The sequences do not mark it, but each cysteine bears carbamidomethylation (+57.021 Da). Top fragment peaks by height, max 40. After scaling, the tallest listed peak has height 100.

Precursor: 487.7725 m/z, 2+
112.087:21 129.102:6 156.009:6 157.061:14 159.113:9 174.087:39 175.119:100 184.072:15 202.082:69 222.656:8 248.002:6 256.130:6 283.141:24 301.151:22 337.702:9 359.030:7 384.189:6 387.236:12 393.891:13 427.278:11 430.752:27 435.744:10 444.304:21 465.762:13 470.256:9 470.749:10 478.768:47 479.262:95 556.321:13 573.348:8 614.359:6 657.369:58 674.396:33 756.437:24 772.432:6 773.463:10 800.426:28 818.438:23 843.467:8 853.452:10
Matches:
  NSVTELRR [0.99]
Modifications: none; Molecular formula: C39H71N15O14; Calculated mass: 973.5305 Da; Explained intensity: 82%; Backbone bonds with an ion: 6 of 7; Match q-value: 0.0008
Fragment ions:
175.119  y1
479.262  precursor-NH3++
202.082  b2
657.369  y5-NH3
478.768  precursor-H2O++
174.087  a2
674.396  y5
800.426  b7
430.752  y7++
756.437  y6-NH3
283.141  b3-H2O
301.151  b3
112.087  immonium R-NH3
444.304  y3
184.072  b2-H2O
556.321  y4-NH3
387.236  y6++
427.278  y3-NH3
773.463  y6
337.702  y5++
843.467  y7-NH3
573.348  y4
772.432  a7
384.189  b4-H2O

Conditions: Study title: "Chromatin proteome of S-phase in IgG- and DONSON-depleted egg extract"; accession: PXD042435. In terms of species, the sample is from Xenopus laevis. Conditions of this sample: material: egg extract replicating chromatin; fraction: band 08. The digest was prepared with trypsin. Spectra from Orbitrap Fusion Lumos.